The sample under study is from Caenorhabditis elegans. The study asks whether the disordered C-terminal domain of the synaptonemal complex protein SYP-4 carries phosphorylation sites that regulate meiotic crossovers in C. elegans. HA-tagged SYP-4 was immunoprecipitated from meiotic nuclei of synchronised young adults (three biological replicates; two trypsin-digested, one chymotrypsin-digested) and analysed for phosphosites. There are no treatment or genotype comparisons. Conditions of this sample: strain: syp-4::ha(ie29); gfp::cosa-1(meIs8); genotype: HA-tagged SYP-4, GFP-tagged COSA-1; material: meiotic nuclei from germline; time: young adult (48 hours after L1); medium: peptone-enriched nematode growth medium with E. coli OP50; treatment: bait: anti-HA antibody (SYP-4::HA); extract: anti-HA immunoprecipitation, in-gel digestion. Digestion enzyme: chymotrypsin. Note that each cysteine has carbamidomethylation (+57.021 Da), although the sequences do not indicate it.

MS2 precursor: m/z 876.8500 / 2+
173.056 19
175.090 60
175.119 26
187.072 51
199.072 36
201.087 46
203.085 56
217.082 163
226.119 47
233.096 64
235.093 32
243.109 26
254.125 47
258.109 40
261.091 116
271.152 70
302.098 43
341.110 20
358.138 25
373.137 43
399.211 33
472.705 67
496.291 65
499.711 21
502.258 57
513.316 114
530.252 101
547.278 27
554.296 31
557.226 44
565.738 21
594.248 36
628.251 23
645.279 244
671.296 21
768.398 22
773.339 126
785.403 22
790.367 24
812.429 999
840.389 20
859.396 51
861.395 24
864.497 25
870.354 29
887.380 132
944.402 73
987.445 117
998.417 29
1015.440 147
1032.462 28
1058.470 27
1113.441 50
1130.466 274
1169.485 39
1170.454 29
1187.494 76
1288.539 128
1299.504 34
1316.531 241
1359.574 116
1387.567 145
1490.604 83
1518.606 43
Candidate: NRQMDQNGADGEAMES, 99%
Elemental formula: C65H105N23O30S2
Monoisotopic mass: 1751.6839 Da
Error: +0.9 ppm
Explained intensity: 66%
Backbone bonds with an ion: 13 of 15
Order not fixed by the main ion series: N1-R2, E15-S16
Peak labels:
173.056 19 DG internal
175.090 60 AM-CO internal
175.119 26 ?
187.072 51 AD internal
199.072 36 ?
201.087 46 EA internal
203.085 56 AM internal
217.082 163 y2-H2O
226.119 47 ?
233.096 64 ME-CO internal
235.093 32 y2
243.109 26 QN internal
254.125 47 b2-NH3
258.109 40 GEA internal
261.091 116 ME internal
271.152 70 b2
302.098 43 DGE internal
341.110 20 ?
358.138 25 DQN internal
373.137 43 ADGE internal
399.211 33 b3
472.705 67 b8²⁺
496.291 65 ?
499.711 21 b9-NH3²⁺
502.258 57 a4
513.316 114 ?
530.252 101 b4
547.278 27 ?
554.296 31 ?
557.226 44 b10-NH3²⁺
565.738 21 b10²⁺
594.248 36 b11²⁺
628.251 23 b5-NH3
645.279 244 b5
671.296 21 ?
768.398 22 ?
773.339 126 b6
785.403 22 ?
790.367 24 ?
812.429 999 ?
840.389 20 ?
859.396 51 ?
861.395 24 ?
864.497 25 ?
870.354 29 b7-NH3
887.380 132 b7
944.402 73 b8
987.445 117 a9
998.417 29 b9-NH3
1015.440 147 b9
1032.462 28 ?
1058.470 27 ?
1113.441 50 b10-NH3
1130.466 274 b10
1169.485 39 b11-H2O
1170.454 29 b11-NH3
1187.494 76 b11
1288.539 128 a12
1299.504 34 b12-NH3
1316.531 241 b12
1359.574 116 a13
1387.567 145 b13
1490.604 83 ?
1518.606 43 b14